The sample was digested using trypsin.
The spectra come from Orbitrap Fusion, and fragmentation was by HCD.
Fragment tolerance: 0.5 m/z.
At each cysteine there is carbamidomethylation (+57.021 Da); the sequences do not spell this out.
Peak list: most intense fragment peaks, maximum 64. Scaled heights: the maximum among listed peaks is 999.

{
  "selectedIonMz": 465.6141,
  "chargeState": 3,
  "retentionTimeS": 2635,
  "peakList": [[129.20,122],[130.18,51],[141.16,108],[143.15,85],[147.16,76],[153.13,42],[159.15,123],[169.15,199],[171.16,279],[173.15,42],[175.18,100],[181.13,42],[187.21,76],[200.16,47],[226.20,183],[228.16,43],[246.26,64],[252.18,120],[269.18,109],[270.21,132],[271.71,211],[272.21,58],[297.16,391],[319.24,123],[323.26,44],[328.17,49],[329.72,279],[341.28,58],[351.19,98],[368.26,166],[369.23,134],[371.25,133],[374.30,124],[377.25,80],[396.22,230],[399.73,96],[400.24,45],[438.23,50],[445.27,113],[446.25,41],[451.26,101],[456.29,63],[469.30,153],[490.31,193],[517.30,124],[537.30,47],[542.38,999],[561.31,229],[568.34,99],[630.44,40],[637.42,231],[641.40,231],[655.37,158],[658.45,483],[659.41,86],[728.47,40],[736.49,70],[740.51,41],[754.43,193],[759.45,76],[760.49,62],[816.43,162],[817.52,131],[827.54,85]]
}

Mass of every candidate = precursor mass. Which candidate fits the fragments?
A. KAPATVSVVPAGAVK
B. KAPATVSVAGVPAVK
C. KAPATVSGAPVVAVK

Candidate A, KAPATVSVVPAGAVK. b and y ion matches: 20 for A, 15 for B and 13 for C.

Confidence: 99%
Annotation: y(6) = 542.38, b(3) = 297.16, y(7) = 641.40, b(7)-H2O = 637.42, y(6)²⁺ = 271.71, b(8) = 754.43, b(4) = 368.26, b(7) = 655.37, b(5) = 469.30, y(4) = 374.30, b(7)-H2O²⁺ = 319.24, y(3)²⁺ = 159.15, y(5) = 445.27, a(3) = 269.18, b(5)-H2O = 451.26, b(6) = 568.34, b(4)-NH3 = 351.19, y(9) = 827.54, y(1) = 147.16, b(8)-H2O = 736.49, y(2) = 246.26, b(7)²⁺ = 328.17, b(2) = 200.16, y(2)-H2O = 228.16, y(5) M+1 = 446.25, y(8) = 740.51